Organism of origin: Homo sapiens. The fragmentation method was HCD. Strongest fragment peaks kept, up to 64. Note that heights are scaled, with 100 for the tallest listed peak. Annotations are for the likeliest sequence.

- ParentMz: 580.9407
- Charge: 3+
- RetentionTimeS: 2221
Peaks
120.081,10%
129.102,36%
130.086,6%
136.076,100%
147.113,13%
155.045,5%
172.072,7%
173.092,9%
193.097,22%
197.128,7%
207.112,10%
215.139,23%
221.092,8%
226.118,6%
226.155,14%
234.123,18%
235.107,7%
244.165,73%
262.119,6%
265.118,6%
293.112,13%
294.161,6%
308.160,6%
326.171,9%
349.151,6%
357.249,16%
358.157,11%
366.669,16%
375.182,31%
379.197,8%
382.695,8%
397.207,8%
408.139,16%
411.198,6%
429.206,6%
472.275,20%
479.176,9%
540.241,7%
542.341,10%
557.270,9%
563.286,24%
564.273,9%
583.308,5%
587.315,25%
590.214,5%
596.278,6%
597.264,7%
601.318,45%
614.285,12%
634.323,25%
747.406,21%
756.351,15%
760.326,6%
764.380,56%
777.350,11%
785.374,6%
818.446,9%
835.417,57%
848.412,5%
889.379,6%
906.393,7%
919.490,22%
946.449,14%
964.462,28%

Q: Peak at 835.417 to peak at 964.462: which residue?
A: The two peaks differ by 129.045; this matches glutamate (E), residue mass 129.043.

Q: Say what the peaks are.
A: 147.113 (y1 +K), 244.165 (y2 +P), 357.249 (y3 +L), 472.275 (y4 +D), 601.318 (y5 +E), 764.380 (y6 +Y), 382.695 (y6++), 835.417 (y7 +A), 964.462 (y8 +E), 785.374 (y13++), 172.072 (b2 +GN), 429.206 (b4 +KE), 557.270 (b5 +Q), 614.285 (b6 +G), 777.350 (b7 +Y), 906.393 (b8 +E), 129.102 (y1-H2O), 130.086 (y1-NH3), 226.155 (y2-H2O), 583.308 (y5-H2O), 946.449 (y8-H2O), 155.045 (b2-NH3), 411.198 (b4-H2O), 540.241 (b5-NH3), 596.278 (b6-H2O), 597.264 (b6-NH3), 760.326 (b7-NH3), 193.097 (internal-GY-CO), 207.112 (internal-AY-CO), 221.092 (internal-GY), 235.107 (internal-AY), 265.118 (internal-YE-CO), 293.112 (internal-YE), 326.171 (internal-DLP), 349.151 (internal-QGY), 358.157 (internal-EDL), 408.139 (internal-YED), 479.176 (internal-AYED), 136.076 (immonium Y)

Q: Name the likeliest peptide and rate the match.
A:
  GNKEQGYEAYEDLPK (confident, 99%)

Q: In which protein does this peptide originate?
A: Arf-GAP with dual PH domain-containing protein 2 (ADAP2, Q9NPF8), residues 305 to 319.

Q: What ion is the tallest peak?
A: m/z 136.076 corresponds to immonium Y, i.e. the immonium ion of tyrosine.